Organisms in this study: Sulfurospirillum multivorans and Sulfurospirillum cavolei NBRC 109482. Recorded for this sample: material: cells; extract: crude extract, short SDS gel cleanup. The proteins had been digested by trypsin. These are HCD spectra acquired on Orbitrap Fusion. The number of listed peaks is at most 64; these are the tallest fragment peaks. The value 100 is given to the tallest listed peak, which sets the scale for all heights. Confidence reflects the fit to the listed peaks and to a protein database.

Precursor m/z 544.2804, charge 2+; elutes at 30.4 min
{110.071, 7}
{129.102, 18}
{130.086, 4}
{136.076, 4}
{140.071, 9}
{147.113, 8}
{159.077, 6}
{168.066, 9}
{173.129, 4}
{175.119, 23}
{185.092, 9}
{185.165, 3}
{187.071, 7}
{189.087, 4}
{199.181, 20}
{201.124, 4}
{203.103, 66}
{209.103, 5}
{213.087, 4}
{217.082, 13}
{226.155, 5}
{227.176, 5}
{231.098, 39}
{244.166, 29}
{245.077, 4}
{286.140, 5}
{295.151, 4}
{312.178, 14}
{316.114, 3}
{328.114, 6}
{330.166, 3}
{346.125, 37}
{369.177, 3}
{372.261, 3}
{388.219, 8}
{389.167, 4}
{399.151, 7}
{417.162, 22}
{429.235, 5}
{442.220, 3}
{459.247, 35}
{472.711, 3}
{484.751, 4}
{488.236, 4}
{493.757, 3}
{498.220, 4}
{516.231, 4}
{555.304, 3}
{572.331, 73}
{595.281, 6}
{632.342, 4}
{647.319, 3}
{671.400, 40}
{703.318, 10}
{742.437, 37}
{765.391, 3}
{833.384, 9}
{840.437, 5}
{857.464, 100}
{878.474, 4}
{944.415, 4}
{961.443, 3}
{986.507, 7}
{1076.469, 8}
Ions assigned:
- 175.119: y1 +R
- 312.178: y2 +H
- 459.247: y3 +F
- 572.331: y4 +L
- 671.400: y5 +V
- 742.437: y6 +A
- 857.464: y7 +D
- 429.235: y7(2+)
- 986.507: y8 +E
- 493.757: y8(2+)
- 231.098: b2 +TE
- 346.125: b3 +D
- 417.162: b4 +A
- 516.231: b5 +V
- 295.151: y2-17
- 442.220: y3-17
- 555.304: y4-17
- 840.437: y7-17
- 484.751: y8-18(2+)
- 213.087: b2-18
- 328.114: b3-18
- 399.151: b4-18
- 498.220: b5-18
- 203.103: a2
- 389.167: a4
- 488.236: a5
- 159.077: internal-DA-28
- 187.071: internal-DA
- 217.082: internal-ED-28
- 245.077: internal-ED
- 286.140: internal-DAV
- 316.114: internal-EDA
- 110.071: imm(H)
First choice: TEDAVLFHR, 0.99
Error: +0.4 ppm | Intensity explained: 74% | Cleavages seen: 8 of 8 | Source protein: Transcriptional regulator, TetR family (SMUL_1358, A0AA86ALT8) | Protein's organism: Sulfurospirillum multivorans | Residues whose order the peaks leave open: none